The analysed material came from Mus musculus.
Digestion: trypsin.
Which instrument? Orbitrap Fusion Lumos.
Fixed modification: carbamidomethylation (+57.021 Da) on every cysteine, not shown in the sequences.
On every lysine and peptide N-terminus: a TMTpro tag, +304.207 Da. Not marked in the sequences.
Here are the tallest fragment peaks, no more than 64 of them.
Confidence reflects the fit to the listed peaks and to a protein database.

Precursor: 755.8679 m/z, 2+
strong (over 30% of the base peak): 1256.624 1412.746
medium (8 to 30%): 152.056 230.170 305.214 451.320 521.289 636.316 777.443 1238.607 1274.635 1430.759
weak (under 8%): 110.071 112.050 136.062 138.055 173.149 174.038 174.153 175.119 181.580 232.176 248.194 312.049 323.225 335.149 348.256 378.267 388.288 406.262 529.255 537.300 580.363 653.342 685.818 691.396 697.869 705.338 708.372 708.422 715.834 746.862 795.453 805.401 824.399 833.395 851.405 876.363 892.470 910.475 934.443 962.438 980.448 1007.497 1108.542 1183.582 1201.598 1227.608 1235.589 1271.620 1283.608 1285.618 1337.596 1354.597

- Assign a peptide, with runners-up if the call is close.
  * TDDS[+79.9663]QEK, very strong

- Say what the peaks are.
  y1 = 451.320, b3 = 636.316, tag ion = 305.214, b2 = 521.289, y4-98 = 777.443, y5-98 = 892.470, b6-98 = 962.438, b4-98 = 705.338, b1 = 406.262, y3 = 708.422, y2 = 580.363, b5-98 = 833.395, prec-18(2+) = 746.862, y6-98 = 1007.497, a1 = 378.267, y3-17 = 691.396

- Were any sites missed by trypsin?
  Zero missed sites.

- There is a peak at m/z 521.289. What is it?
  That peak, m/z 521.289, is b2: the first 2 residues (TD), charge 1+.

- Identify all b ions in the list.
  b1, b2 and b3.